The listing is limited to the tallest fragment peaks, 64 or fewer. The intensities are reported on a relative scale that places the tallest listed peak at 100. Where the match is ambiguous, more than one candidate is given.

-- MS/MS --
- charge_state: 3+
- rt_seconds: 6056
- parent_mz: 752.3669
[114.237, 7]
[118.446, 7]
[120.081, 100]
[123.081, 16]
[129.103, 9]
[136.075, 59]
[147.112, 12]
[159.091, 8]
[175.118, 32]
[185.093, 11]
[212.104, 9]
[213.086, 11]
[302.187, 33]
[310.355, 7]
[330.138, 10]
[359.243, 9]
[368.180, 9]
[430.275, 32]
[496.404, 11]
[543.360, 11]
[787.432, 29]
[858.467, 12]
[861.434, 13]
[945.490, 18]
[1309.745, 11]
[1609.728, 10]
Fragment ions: {"175.12": "y1", "359.24": "y3", "430.28": "y4", "543.36": "y5", "787.43": "y7", "858.47": "y8", "945.49": "y9", "120.08": "imm. F", "136.08": "imm. Y"}
Best match: EAFAGLYSLGDDASAEDLAAIR (good, 90%)
Modified residues: none | Theoretical neutral mass: 2254.0754 Da | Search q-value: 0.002 | Taxon: Phaeodactylum tricornutum | Measured neutral mass: 2254.079 Da

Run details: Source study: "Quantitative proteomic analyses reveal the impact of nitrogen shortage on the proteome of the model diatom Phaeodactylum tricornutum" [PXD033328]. This one is from Phaeodactylum tricornutum. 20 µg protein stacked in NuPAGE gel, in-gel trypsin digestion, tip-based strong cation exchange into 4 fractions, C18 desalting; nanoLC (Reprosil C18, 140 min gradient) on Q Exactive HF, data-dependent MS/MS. Sample details: strain: Pt1 CCMP2561; material: cells; time: 7 days. Proteins were proteolysed with trypsin. Spectra were acquired by HCD fragmentation; the instrument was Q Exactive HF.